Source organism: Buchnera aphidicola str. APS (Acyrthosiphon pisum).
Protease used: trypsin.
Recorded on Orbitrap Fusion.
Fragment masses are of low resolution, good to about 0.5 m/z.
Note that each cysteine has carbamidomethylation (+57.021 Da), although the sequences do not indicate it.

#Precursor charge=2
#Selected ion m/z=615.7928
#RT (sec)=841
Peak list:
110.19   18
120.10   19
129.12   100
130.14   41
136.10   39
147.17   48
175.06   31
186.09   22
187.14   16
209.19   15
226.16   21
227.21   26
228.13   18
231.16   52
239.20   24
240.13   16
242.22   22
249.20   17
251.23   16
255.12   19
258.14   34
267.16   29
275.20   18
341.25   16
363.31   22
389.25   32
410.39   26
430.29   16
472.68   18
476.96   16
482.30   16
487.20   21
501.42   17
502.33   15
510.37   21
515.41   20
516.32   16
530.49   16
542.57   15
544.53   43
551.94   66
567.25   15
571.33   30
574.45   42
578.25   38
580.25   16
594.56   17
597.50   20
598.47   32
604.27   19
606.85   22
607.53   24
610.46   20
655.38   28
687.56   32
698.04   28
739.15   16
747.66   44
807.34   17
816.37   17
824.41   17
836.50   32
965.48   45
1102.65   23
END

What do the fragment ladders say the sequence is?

Precursor neutral mass is 1229.571 Da (m/z 615.7928, charge state 2+).

The y-ion series, read from the C-terminus, with a start of 19.018 (water plus a proton):
y1 147.17: +128.15 = K/Q
y3 363.31: +216.14 = a gap that may be D + T, or E + S (this step gives no order)
y4 510.37: +147.06 = F
y6 836.50: +326.13 = tentatively Y + Y
y7 965.48: +128.98 = E
y8 1102.65: +137.17 = H
Between the last y ion and the whole peptide (MH+): 127.93 = K/Q

That gives (K/Q)HE<326.13>F<216.14>(K/Q); these steps do not settle the rest.

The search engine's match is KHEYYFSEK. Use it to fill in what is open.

326.13 Da is YY, whose residues add up to 326.127.
216.14 Da is SE, whose residues add up to 216.075.
The peptide's calculated mass is 1229.572 Da.

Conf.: high
Peak assignments: 110.19 (immonium H), 120.10 (immonium F), 129.12 (y1-H2O), 136.10 (immonium Y), 147.17 (y1), 249.20 (b2-NH3), 363.31 (y3), 510.37 (y4), 551.94 (y8(2+)), 606.85 (precursor-H2O(2+)), 655.38 (y5-H2O), 836.50 (y6), 965.48 (y7), 1102.65 (y8)